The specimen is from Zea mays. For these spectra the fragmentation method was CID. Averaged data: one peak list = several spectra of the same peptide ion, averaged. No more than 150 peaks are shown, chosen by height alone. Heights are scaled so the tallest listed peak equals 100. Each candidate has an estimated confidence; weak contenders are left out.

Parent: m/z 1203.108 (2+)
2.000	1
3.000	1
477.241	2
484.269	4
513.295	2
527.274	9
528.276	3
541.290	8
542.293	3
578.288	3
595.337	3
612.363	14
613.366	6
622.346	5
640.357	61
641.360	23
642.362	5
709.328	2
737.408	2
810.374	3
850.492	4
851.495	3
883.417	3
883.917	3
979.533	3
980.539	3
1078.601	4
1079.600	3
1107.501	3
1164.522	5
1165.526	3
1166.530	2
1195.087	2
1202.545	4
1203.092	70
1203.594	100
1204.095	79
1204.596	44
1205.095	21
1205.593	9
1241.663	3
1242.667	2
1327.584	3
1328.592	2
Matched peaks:
y4 477.24
y5 578.29
y6 709.33
y7 810.37
y10 1107.50
y11 1164.52
y12 1327.58
y16^2+ 883.42
b5 484.27
b6 541.29
b7 640.36
b8 737.41
b9 850.49
b10 979.53
b11 1078.60
b12 1241.66
b7-H2O 622.35
a6 513.30
a7 612.36
precursor^2+ 1203.09
b6 M+1 542.29
a7 M+1 613.37
b7 M+1 641.36
b7 M+2 642.36
b9 M+1 851.50
y16^2+ M+1 883.92
b10 M+1 980.54
b11 M+1 1079.60
y11 M+1 1165.53
y11 M+2 1166.53
precursor^2+ M+1 1203.59
precursor^2+ M+2 1204.10
precursor^2+ M+3 1204.60
b12 M+1 1242.67
y12 M+1 1328.59
Best hit: LGAELGVPIEVYGPEATMTGIC(cam)K
Confidence: 99%
Modified residues: carbamidomethylation on C22; Residues whose order the peaks leave open: L1-L5, P14-A16, G20-K23